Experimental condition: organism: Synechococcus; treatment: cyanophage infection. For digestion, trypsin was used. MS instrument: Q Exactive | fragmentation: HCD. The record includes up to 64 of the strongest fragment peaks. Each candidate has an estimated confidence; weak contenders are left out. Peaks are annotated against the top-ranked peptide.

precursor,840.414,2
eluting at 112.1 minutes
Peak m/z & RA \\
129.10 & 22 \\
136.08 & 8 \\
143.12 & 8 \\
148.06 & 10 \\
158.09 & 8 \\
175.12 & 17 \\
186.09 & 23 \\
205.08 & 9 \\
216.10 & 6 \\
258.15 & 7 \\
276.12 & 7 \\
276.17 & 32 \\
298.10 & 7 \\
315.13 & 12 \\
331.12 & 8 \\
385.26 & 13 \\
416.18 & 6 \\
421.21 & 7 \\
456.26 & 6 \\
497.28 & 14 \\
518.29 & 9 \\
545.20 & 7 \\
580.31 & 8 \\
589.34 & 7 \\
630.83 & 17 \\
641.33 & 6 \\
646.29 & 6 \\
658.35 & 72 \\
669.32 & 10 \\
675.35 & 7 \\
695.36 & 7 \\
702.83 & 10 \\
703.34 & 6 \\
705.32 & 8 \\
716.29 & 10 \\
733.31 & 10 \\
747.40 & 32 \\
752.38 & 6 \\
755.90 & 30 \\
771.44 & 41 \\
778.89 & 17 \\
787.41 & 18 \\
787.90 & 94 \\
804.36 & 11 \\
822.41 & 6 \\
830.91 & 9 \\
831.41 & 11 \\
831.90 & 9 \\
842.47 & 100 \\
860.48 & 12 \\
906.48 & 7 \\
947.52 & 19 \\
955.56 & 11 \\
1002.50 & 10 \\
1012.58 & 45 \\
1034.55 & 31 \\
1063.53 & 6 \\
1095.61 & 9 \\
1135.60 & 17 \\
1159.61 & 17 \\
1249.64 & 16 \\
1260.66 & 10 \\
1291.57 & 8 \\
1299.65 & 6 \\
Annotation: 175.12 y1+, 276.17 y2+, 518.29 y4+, 186.09 b2+, 315.13 b3+, 416.18 b4+, 733.31 b7+, 804.36 b8+, 298.10 b3-NH3+, 545.20 b5-H2O+, 669.32 b7-CH4SO+, 716.29 b7-NH3+, 158.09 a2+, 705.32 a7+, 831.41 precursor-H2O++, 831.90 precursor-NH3++
Plausible peptides:
1) ANETM(ox)GIALGM(cam)IETR: 35%
Observed mass: 1678.813 Da